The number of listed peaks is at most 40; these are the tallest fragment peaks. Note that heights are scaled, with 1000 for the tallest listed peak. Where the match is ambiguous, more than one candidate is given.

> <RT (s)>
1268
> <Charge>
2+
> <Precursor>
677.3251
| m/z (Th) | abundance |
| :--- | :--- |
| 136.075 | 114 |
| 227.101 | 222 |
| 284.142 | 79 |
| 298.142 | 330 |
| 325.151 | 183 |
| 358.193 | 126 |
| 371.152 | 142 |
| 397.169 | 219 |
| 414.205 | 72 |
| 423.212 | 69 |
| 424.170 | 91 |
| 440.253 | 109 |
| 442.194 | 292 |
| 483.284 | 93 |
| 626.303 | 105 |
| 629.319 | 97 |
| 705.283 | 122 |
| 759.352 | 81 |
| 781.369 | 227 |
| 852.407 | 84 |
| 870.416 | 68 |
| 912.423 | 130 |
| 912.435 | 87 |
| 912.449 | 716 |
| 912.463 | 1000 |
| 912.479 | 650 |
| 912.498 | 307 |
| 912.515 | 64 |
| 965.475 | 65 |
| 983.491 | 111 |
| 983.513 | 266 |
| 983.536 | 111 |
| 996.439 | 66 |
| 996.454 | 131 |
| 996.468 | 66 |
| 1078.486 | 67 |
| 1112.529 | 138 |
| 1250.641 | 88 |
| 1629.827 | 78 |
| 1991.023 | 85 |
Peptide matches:
1. SGPEAPWRDPEL - probable
Modifications: none; Calculated mass: 1352.6361 Da; Share of listed intensity explained: 29%; Cleavages seen: 5 of 11; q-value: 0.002; Species: Homo sapiens; Observed mass: 1352.636 Da; Order not shown by the fragments: S1-P3, P6-W7, R8-D9, P10-L12
Fragment assignments:
| m/z | ion |
|---|---|
| 358.193 | y3 |
| 629.319 | y5 |
| 912.463 | y7 |
| 983.491 | y8 |
| 1112.529 | y9 |
| 371.152 | b4 |
| 442.194 | b5 |
| 996.454 | b9 |
| 965.475 | y8-H2O |

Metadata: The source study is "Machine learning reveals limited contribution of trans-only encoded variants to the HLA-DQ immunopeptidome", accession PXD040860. The specimen is from Homo sapiens. Sample conditions: run type: fraction series; material: HLA-homozygous B lymphoblastoid cells; medium: RPMI with 15% fetal bovine serum and sodium pyruvate; extract: HLA-DQ-bound peptides (SPVL3 antibody affinity eluate); fraction: RP-HPLC fraction 21. The peptides were not produced by a protease digestion step. Recorded on TripleTOF 5600.